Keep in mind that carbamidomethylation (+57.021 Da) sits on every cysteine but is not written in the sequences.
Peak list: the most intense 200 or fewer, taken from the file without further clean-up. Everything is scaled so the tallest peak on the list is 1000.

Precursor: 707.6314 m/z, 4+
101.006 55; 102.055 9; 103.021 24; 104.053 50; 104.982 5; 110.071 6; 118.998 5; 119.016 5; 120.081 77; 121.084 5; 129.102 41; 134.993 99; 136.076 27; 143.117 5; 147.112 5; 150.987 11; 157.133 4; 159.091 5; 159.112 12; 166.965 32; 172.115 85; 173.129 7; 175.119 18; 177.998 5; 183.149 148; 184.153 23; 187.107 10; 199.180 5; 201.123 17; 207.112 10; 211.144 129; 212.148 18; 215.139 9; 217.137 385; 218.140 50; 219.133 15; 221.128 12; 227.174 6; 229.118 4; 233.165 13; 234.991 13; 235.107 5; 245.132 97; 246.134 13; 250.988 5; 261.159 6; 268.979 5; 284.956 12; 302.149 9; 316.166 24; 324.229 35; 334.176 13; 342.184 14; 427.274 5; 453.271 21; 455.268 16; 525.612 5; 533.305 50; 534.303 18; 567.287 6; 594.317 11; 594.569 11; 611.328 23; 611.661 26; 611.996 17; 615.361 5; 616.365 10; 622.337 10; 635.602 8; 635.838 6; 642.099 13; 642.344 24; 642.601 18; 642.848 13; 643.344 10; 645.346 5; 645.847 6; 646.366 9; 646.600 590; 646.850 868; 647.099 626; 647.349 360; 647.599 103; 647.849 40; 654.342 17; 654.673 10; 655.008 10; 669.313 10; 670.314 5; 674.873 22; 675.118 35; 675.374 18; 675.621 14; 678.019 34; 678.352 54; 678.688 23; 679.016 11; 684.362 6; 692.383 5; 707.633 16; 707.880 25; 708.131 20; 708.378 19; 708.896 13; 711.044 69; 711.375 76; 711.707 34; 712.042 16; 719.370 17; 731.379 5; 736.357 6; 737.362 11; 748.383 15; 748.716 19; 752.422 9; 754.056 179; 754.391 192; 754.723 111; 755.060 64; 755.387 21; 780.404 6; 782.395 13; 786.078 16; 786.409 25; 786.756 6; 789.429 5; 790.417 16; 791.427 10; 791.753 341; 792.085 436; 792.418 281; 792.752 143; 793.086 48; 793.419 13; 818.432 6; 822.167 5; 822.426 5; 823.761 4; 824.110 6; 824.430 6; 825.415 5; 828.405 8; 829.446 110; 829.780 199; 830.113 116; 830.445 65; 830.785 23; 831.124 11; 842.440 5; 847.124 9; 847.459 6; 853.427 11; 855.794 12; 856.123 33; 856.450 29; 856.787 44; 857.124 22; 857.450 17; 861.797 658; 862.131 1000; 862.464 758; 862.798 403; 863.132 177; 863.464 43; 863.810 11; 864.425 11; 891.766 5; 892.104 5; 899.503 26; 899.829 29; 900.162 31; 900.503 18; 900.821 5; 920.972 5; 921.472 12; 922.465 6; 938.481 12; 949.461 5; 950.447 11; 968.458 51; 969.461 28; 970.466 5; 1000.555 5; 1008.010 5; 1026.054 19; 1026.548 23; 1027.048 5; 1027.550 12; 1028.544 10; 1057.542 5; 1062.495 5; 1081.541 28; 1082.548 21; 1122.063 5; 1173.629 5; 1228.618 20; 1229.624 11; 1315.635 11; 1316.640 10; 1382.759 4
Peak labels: y1 +R = 175.119; y5 = 533.305; y7 +AD = 719.370; y9 +TE = 949.461; y12 2+ +ALR = 645.346; y14 3+ +RE = 525.612; y16 3+ +KE = 611.328; y17 3+ +E = 654.342; y18 3+ +A = 678.019; y19 3+ +V = 711.044; y20 3+ +E = 754.056; y21 3+ +L = 791.753; y22 3+ +L = 829.446; y22 4+ = 622.337; y23 3+ +P = 861.797; y23 4+ = 646.600; y24 4+ +L = 674.873; b2 +ML = 245.132; b3 +P = 342.184; b4 +L = 455.268; y3-NH3 = 302.149; y18-NH3 2+ = 1008.010; y19-NH3 2+ = 1057.542; y20-NH3 2+ = 1122.063; a2 = 217.137; a4 = 427.274; precursor 4+ = 707.633; internal LPL = 324.229; internal PLLE = 453.271; immonium E = 102.055; immonium M = 104.053; a2 isotope = 218.140; b2 isotope = 246.134; y5 isotope = 534.303; y16 3+ isotope = 611.661; y16 3+ 2nd isotope = 611.996; y12 2+ isotope = 645.847; y23 4+ isotope = 646.850; y23 4+ 2nd isotope = 647.099; y23 4+ 3rd isotope = 647.349; y17 3+ isotope = 654.673; y17 3+ 2nd isotope = 655.008; y24 4+ isotope = 675.118; y24 4+ 2nd isotope = 675.374; y24 4+ 3rd isotope = 675.621; y18 3+ isotope = 678.352; y18 3+ 2nd isotope = 678.688; y18 3+ 3rd isotope = 679.016; precursor 4+ isotope = 707.880; precursor 4+ 2nd isotope = 708.131; precursor 4+ 3rd isotope = 708.378; y19 3+ isotope = 711.375; y19 3+ 2nd isotope = 711.707; y19 3+ 3rd isotope = 712.042; y20 3+ isotope = 754.391; y20 3+ 2nd isotope = 754.723; y20 3+ 3rd isotope = 755.060; y21 3+ isotope = 792.085; y21 3+ 2nd isotope = 792.418; y21 3+ 3rd isotope = 792.752; y22 3+ isotope = 829.780; y22 3+ 2nd isotope = 830.113; y22 3+ 3rd isotope = 830.445; y23 3+ isotope = 862.131; y23 3+ 2nd isotope = 862.464; y23 3+ 3rd isotope = 862.798
Possible peptides:
1. MLPLLEVAEKEREALRTEADTISGR (prob. 99%)
PTMs: none
Molecular formula: C120H207N35O41S
Mass error: +2.0 ppm
Backbone bonds with an ion: 15 of 24
Source protein: Olfactomedin-like protein 3 (OLFML3, Q9NRN5)
Protein's organism: Homo sapiens
Precursor neutral mass: 2826.496 Da

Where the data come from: Sampled organism(s): Homo sapiens. For digestion, trypsin was used. The experiment used HCD for fragmentation.